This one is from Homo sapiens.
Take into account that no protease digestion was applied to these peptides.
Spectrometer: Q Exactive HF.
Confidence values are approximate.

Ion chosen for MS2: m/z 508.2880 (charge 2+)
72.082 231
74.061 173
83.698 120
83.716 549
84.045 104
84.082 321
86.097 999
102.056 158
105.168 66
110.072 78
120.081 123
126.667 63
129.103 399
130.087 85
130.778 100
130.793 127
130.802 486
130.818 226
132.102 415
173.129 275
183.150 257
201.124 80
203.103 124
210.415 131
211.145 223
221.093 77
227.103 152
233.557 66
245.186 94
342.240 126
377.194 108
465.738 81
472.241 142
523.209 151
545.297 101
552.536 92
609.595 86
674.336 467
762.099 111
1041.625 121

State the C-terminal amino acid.
L/I, that is, leucine or isoleucine.

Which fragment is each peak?
| m/z | ion |
|---|---|
| 132.102 | y1 +L |
| 245.186 | y2 +L |
| 342.240 | y3 +P |
| 203.103 | b2 +TT |
| 545.297 | b5 +KDV |
| 674.336 | b6 +E |
| 377.194 | b7-H2O^2 |
| 74.061 | a1 |
| 472.241 | KDVE internal |
| 72.082 | V immonium |
| 84.045 | E-H2O immonium |
| 84.082 | K-NH3 immonium |
| 86.097 | L/I immonium |
| 102.056 | E immonium |

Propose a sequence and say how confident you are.
TTKDVEPLL - 0.90 or SLKSEEPIL - 0.10
More than one peptide fits the precursor and some of the fragments.